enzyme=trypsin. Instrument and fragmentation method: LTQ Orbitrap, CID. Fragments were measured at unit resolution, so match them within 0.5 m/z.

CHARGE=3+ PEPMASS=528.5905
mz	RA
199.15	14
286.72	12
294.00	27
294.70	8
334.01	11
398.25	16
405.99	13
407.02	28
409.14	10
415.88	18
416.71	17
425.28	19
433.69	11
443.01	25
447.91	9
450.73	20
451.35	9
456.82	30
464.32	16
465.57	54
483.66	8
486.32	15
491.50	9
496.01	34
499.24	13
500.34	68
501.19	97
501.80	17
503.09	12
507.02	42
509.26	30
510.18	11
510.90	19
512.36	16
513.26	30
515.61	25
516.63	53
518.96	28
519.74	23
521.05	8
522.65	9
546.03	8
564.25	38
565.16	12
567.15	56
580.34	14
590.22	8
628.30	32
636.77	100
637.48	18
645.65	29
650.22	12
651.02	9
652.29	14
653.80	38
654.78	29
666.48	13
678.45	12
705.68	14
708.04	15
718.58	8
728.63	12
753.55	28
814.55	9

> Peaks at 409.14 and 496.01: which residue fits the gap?
The gap is 86.87, which matches serine (S), residue mass 87.03.

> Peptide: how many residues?
It has 14 residues.

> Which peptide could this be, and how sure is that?
* QLRQASM(ox)VSASDM(ox)K (prob. 99%)

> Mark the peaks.
294.00 y2; 398.25 b3; 409.14 y3; 450.73 y8²⁺; 465.57 b8²⁺; 496.01 y4; 500.34 b9-H2O²⁺; 522.65 parent-H2O³⁺; 567.15 y5; 636.77 b12-H2O²⁺; 645.65 b12²⁺

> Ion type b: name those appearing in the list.
b3, b8 and b12.